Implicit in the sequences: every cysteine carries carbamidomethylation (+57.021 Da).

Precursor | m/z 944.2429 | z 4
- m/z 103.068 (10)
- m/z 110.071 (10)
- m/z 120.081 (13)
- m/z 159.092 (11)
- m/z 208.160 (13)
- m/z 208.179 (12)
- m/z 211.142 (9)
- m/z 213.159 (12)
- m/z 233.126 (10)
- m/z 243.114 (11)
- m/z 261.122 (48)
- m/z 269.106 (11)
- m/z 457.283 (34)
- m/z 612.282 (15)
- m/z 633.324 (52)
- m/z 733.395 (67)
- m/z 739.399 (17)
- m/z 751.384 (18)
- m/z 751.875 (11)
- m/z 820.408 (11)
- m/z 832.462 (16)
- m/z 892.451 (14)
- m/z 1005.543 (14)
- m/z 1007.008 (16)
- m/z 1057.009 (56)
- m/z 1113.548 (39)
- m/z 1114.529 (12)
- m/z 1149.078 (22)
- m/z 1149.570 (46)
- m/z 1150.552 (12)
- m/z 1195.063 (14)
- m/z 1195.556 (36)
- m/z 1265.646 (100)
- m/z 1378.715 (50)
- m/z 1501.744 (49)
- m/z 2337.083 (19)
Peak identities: -
Possible identities: unassigned
Precursor neutral mass: 3772.942 Da

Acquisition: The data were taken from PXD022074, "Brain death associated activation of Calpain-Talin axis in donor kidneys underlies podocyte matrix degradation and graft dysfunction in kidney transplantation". Biological source: Homo sapiens. Experimental condition: run type: fraction series; material: kidney cortex biopsy, pooled; fraction: gel slice 19. For digestion, trypsin was used. Acquisition instrument: Q Exactive HF.